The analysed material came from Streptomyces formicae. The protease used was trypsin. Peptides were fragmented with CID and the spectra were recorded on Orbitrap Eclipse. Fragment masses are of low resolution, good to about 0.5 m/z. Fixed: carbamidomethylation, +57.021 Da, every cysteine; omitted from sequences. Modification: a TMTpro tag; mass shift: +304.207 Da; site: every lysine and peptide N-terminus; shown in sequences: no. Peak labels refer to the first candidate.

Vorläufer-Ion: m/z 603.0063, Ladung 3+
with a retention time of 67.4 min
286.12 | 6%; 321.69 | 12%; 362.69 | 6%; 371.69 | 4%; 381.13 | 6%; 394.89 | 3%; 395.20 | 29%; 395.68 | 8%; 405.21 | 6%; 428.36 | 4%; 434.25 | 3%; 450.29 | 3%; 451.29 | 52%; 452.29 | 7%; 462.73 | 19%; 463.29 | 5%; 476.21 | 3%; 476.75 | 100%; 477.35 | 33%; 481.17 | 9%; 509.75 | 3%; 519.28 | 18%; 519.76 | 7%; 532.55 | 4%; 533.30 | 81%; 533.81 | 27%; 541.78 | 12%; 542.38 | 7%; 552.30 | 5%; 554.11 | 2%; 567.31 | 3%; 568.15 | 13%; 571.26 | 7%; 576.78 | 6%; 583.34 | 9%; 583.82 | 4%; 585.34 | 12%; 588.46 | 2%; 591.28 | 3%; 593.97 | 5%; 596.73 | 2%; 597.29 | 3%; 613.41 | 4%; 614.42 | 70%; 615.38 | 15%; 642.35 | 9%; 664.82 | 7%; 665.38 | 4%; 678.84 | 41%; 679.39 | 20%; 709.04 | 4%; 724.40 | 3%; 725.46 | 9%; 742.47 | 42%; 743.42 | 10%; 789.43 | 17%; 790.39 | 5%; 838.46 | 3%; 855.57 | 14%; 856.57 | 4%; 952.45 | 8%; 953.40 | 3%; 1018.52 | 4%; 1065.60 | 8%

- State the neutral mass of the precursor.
  The calculation (m/z − 1.00728) × 3 returns 1805.997 Da.

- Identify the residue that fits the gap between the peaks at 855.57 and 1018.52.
  That is a gap of 162.95, so it matches tyrosine (Y) (residue mass 163.06).

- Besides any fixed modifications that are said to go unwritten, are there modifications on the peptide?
  No, there is none to report.

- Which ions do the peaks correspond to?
  451.29: y1 +K, 614.42: y2 +Y, 742.47: y3 +Q, 371.69: y3++, 855.57: y4 +L, 428.36: y4++, 1018.52: y5 +Y, 509.75: y5++, 583.34: y6++ +F, 434.25: b1 +E, 571.26: b2 +H, 642.35: b3 +A, 321.69: b3++, 789.43: b4 +F, 395.20: b4++, 952.45: b5 +Y, 476.75: b5++, 1065.60: b6 +L, 533.30: b6++, 678.84: b8++ +QY, 724.40: y3-H2O, 725.46: y3-NH3, 838.46: y4-NH3, 452.29: y1 isotope, 615.38: y2 isotope, 743.42: y3 isotope, 790.39: b4 isotope, 856.57: y4 isotope, 953.40: b5 isotope

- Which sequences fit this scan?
  EHAFYLQYK (0.99)

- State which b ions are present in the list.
  b1, b2, b3, b4, b5, b6 and b8.